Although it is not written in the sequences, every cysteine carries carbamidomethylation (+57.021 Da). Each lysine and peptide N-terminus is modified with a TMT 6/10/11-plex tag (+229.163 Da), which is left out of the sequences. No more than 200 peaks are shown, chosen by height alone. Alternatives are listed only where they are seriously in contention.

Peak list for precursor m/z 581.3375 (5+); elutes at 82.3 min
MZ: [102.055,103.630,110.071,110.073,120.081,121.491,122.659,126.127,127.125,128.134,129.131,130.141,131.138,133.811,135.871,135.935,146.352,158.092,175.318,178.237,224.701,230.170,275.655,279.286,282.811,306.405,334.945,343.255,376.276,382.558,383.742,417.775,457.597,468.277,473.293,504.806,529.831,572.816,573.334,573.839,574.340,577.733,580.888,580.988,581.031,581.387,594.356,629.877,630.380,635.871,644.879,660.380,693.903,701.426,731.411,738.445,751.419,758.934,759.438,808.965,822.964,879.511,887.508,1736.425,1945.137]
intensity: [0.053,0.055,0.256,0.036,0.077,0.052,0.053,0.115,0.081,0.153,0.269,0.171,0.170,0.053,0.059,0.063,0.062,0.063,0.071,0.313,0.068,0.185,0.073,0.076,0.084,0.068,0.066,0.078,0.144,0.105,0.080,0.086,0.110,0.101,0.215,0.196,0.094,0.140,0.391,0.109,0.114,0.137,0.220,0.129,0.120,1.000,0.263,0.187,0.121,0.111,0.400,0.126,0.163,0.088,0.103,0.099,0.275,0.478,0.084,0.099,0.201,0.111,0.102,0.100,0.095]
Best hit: TEKQLETIDQLHLEYAKR
Est. probability: 0.99
PTMs: only the fixed ones; Formula: C121[13C]12H219N30[15N]3O38; Theoretical neutral mass: 2901.6532 Da; Share of listed intensity explained: 57%; Bonds covered: 10 of 17; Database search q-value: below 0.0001; Organism: Felis catus
Annotation:
y4²⁺	383.742
y6²⁺ +LE	504.806
y7²⁺ +H	573.334
y7³⁺	382.558
y8²⁺ +L	629.877
y9²⁺ +Q	693.903
y10²⁺ +D	751.419
b4²⁺	473.293
b5²⁺ +L	529.831
b6²⁺ +E	594.356
b7²⁺ +T	644.879
b8²⁺ +I	701.426
b9²⁺ +D	758.934
b10²⁺ +Q	822.964
b11²⁺ +L	879.511
y1-NH3	158.092
b7-H2O²⁺	635.871
precursor-H2O⁵⁺	577.733
E immonium	102.055
H immonium	110.071
cleaved tag	230.170
reporter ion	126.127
reporter ion	127.125
reporter ion	128.134
reporter ion	129.131
reporter ion	130.141
reporter ion	131.138
y7²⁺+i	573.839
y7²⁺+2i	574.340
y8²⁺+i	630.380
b9²⁺+i	759.438

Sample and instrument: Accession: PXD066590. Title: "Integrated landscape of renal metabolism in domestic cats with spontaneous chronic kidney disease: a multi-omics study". The origin of the sample is Felis catus. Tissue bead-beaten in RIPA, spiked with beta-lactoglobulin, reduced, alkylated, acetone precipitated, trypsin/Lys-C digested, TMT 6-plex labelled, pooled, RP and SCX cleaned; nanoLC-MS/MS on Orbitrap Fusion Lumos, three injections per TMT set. Sample details: material: kidney medulla. Protease: trypsin. The mass spectrometer used for acquisition was Orbitrap Fusion Lumos.